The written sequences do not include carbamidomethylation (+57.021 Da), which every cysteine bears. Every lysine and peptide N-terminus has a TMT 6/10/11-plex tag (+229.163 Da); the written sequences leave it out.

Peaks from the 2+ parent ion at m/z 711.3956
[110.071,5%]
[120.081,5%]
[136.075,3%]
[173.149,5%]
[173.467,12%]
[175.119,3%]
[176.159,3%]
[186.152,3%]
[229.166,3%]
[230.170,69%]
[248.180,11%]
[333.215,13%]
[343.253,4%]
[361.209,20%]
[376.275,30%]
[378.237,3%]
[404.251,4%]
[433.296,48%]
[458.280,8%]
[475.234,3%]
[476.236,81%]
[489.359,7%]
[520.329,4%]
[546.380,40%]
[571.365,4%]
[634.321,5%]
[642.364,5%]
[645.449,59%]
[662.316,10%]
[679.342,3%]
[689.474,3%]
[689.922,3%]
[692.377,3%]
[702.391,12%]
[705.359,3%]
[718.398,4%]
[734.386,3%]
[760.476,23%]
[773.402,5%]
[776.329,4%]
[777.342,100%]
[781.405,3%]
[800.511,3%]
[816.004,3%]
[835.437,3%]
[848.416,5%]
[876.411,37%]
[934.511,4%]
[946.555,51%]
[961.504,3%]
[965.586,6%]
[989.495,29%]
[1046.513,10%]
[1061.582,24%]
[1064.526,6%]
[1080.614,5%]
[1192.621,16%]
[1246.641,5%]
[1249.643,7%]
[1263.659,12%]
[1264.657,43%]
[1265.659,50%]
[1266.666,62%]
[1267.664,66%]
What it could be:
1) MDWDVLGK - almost certain, 99%
Chemical formula: C59[13C]8H106N12[15N]2O17S
Calculated mass: 1420.7790 Da
Cleavages seen: 7 of 7
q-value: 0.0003
Protein: NADH dehydrogenase [ubiquinone] iron-sulfur protein 4, mitochondrial (CTHT_0039340, G0S3Y7)
Position in protein: 129-136
Order not fixed by the main ion series: none
Peaks accounted for: [(230.17, "cleaved tag"), (333.22, "a(1)"), (361.21, "b(1)"), (376.28, "y(1)"), (433.30, "y(2)"), (476.24, "b(2)"), (546.38, "y(3)"), (634.32, "a(3)"), (645.45, "y(4)"), (662.32, "b(3)"), (702.39, "p-H2O 2+"), (760.48, "y(5)"), (777.34, "b(4)"), (848.42, "a(5)"), (876.41, "b(5)"), (946.56, "y(6)"), (961.50, "a(6)"), (989.50, "b(6)"), (1046.51, "b(7)"), (1061.58, "y(7)")]
Likely also present: IDFETVLK, charge 2, m/z 711.93; its peaks: b(2) 458.28, y(2) 489.36, y(4) 689.47, b(4) 734.39, b(5) 835.44, b(6) 934.51, y(6) 965.59, y(7) 1080.61

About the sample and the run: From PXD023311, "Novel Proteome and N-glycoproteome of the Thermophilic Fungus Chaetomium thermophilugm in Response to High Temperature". The material is from Thermochaetoides thermophila. The sample: strain: CGMCC 3.17990; material: mycelium; medium: CCM medium; time: 3 days growth; temperature: 30, 50 and 55 °C mixed in one TMT set; fraction: 6. Digest: trypsin. Fragment spectra were generated by HCD and measured on Q Exactive Plus.